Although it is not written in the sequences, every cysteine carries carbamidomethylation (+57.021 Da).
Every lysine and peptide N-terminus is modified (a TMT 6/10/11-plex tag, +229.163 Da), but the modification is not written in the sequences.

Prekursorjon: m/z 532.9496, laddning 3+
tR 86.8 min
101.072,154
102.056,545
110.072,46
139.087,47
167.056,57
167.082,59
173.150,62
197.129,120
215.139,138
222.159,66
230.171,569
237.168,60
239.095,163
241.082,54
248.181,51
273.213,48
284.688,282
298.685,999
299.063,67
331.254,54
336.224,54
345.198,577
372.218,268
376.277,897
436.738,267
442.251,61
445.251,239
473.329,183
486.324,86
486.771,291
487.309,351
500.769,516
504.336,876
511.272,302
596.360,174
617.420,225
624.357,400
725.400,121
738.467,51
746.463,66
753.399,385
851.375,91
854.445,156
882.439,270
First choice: DPS[+79.9663]LEEIQK
Confidence: confident
Mods: phosphorylation on S3
Calculated monoisotopic mass: 1595.8213 Da
Precursor error: +3.5 ppm
Backbone bonds with an ion: 6 of 8
From protein: Stathmin-4 (Stmn4, P63042)
Protein's organism: Mus musculus
Observed mass: 1595.827 Da
Order not shown by the fragments: S3-E5
Assigned peaks: {"y1": 376.277, "y2": 504.336, "y3": 617.420, "y4": 746.463, "b1": 345.198, "b2": 442.251, "b5": 851.375, "y2-H2O": 486.324, "y2-NH3": 487.309, "b3-H3PO4": 511.272, "b4-H3PO4": 624.357, "b5-H3PO4": 753.399, "b6-H3PO4": 882.439, "Q immonium": 101.072, "E immonium": 102.056, "tag ion": 230.171}

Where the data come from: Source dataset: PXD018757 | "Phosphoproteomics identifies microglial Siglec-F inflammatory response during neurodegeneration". The sample derives from Mus musculus. Experimental condition: method: TMT labelled, phosphopeptide enrichment, LC-MS/MS. Protease used: trypsin. The fragmentation method was HCD.